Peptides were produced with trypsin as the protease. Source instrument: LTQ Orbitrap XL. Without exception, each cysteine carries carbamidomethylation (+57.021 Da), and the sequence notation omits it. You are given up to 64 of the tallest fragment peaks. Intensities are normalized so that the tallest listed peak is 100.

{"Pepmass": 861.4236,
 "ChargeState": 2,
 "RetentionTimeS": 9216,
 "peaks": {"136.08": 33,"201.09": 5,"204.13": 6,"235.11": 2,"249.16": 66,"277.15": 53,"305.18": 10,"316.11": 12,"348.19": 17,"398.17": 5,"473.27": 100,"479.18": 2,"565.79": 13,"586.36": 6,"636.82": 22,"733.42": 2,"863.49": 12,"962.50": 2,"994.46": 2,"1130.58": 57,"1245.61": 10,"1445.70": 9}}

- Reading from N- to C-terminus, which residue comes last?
  Lysine, i.e. K.

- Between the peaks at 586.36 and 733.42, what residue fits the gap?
  The residue matching the gap of 147.06 is phenylalanine (F), residue mass 147.07.

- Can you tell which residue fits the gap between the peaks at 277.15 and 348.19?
  They sit 71.04 apart, and that matches alanine (A) (residue mass 71.04).

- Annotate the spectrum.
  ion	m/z
imm(Y)	136.08
AE internal	201.09
y2	204.13
YA internal	235.11
a2	249.16
b2	277.15
y3	305.18
AED internal	316.11
b3	348.19
DPAN internal	398.17
y5	473.27
YAED internal	479.18
y11²⁺	565.79
y6	586.36
y7	733.42
y9	962.50
y11	1130.58
y12	1245.61
y14	1445.70

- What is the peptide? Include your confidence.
  LYAEDPANDFLPATGK
Certainty: confident

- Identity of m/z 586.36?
  That's y6 at m/z 586.36, in other words the last 6 residues (LPATGK), charge 1+.

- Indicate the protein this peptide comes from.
  Biotin carboxylase (mccA, Q88FM2), residues 343 to 358.

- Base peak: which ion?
  m/z 473.27 is y5: the last 5 residues (PATGK), charge 1+.

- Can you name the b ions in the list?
  b2 and b3.